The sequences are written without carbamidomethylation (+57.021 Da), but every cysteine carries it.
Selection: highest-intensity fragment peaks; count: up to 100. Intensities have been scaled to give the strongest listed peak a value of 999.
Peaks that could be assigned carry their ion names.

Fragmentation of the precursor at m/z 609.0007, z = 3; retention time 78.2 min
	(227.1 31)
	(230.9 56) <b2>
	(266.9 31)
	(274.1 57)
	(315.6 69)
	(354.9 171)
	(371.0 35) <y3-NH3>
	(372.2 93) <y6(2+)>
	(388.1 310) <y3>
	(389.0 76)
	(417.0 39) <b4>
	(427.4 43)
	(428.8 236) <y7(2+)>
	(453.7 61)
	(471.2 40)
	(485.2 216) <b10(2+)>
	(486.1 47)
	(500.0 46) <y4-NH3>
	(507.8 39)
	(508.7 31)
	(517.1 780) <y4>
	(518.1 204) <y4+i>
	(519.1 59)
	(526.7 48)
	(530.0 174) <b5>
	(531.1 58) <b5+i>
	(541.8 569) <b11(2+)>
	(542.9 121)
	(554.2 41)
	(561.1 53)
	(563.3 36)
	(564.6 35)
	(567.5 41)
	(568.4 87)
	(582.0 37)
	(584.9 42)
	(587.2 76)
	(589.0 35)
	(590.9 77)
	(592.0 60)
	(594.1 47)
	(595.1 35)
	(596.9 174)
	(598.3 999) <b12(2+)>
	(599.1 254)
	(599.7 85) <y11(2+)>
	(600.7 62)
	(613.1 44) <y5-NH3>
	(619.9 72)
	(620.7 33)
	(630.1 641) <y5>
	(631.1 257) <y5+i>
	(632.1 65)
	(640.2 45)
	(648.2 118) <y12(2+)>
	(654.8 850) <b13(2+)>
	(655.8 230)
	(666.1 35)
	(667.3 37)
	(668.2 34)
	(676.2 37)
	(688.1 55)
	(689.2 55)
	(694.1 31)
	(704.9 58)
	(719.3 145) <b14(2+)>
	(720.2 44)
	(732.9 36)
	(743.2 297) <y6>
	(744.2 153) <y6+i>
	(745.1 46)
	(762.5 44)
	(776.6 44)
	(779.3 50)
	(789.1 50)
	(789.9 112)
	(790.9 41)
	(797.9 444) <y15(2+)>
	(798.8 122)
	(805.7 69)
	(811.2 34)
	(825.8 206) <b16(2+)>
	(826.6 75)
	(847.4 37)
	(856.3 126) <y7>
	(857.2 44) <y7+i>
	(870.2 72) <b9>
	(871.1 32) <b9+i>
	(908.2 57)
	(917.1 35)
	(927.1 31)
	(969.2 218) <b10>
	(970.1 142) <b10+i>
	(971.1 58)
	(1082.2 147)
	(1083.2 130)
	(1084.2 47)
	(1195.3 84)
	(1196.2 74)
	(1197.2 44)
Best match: MVADLPEGGVLLLENVR
Match confidence: secure
Molecular formula: C80H137N21O25S; Theoretical neutral mass: 1823.9815 Da; Share of listed intensity explained: 64%; Bonds covered: 11 of 16

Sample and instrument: Proteins were proteolysed with trypsin. MS/MS fragmentation: CID. Fragment masses are of low resolution, good to about 0.5 m/z.